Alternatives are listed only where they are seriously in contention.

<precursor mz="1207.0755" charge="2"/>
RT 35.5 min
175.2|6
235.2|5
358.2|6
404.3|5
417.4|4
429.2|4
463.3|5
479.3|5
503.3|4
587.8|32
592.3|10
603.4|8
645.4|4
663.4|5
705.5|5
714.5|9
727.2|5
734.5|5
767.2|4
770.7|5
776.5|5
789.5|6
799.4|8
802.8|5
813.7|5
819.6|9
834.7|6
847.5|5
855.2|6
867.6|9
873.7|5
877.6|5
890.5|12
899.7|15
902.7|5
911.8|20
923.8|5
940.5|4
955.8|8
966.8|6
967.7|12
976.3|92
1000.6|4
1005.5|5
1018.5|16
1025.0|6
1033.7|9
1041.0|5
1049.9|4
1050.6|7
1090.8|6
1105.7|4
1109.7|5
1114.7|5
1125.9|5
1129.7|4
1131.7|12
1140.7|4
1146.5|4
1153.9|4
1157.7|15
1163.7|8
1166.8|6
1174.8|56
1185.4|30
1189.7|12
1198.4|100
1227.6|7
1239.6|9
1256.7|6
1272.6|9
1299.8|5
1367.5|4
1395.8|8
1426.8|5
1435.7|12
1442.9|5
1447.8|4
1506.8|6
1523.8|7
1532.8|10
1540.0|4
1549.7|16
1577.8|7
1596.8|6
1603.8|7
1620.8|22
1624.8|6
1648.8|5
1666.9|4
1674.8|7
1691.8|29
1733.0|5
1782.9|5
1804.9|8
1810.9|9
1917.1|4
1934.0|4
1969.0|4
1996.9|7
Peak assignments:
  175.2 y1+ +R
  417.4 y3+ +QN
  603.4 y4+ +W
  789.5 y5+ +W
  890.5 y6+ +T
  1018.5 y7+ +Q
  1174.8 y8+ +R
  645.4 y9++ +D
  819.6 y12++ +ANY
  911.8 y14++ +IA
  976.3 y15++ +E
  1033.7 y16++ +D
  235.2 b2+ +YA
  463.3 b4+ +ID
  592.3 b5+ +E
  705.5 b6+ +I
  776.5 b7+ +A
  847.5 b8+ +A
  1239.6 b11+ +NYD
  1395.8 b12+ +R
  1523.8 b13+ +Q
  1624.8 b14+ +T
  1810.9 b15+ +W
  1996.9 b16+ +W
  1000.6 y7-H2O+
  1157.7 y8-NH3+
  1272.6 y9-NH3+
  1435.7 y10-NH3+
  1549.7 y11-NH3+
  1620.8 y12-NH3+
  1691.8 y13-NH3+
  1804.9 y14-NH3+
  1934.0 y15-NH3+
  1506.8 b13-NH3+
  1782.9 a15+
  1969.0 a16+
  1198.4 prec-H2O++
Sequences that fit:
  YAIDEIAANYDRQTWWQNR: almost certain, 99%
Modifications: none
Molecular formula: C108H153N31O33
Theoretical neutral mass: 2412.1247 Da
Precursor mass error: +4.9 ppm
Bond coverage: 15 of 18
Precursor neutral mass: 2412.136 Da
Order taken from the database: Y1-A2, N9-Y10, Q17-N18

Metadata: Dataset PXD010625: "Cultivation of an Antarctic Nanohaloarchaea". The sample: run type: fraction series; organism: Candidatus Nanohaloarchaeum antarcticus with Halorubrum lacusprofundi (enrichment co-culture); material: cells (whole cell protein extract); extract: SDS-PAGE gel slice, in-gel trypsin digest; fraction: gel slice below 52 kDa. The proteins were cleaved with trypsin. Instrument | Orbitrap Fusion Lumos. The fragment scans are low resolution (about ±0.5 m/z).